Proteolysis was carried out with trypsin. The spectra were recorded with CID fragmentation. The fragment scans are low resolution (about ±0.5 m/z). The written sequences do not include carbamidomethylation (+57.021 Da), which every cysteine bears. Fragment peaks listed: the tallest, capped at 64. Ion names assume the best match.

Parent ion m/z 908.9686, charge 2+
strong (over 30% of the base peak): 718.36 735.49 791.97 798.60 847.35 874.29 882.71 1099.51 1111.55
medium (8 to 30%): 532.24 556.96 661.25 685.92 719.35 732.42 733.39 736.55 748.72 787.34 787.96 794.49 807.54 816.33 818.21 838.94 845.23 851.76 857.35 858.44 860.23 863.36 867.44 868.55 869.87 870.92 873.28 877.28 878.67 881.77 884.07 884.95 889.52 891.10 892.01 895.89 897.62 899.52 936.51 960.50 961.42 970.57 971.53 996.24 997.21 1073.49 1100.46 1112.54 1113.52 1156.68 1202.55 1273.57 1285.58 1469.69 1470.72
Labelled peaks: {"532.24": "y_4+", "661.25": "y_5+", "718.36": "y_6+", "847.35": "y_7+", "960.50": "y_8+", "1073.49": "y_9+", "1202.55": "y_10+", "1273.57": "y_11+", "1469.69": "y_13+", "735.49": "y_13++", "791.97": "y_14++", "970.57": "b_9+", "1099.51": "b_10+", "1156.68": "b_11+", "1285.58": "b_12+", "719.35": "y_6+ isotope", "961.42": "y_8+ isotope", "971.53": "b_9+ isotope", "1100.46": "b_10+ isotope", "1470.72": "y_13+ isotope"}
Sequence: AYLPVAELLEGEEIDR (confidence 99%)
Modified residues: none
Matched intensity: 41%
Backbone bonds with an ion: 10 of 15
Measured neutral mass: 1815.923 Da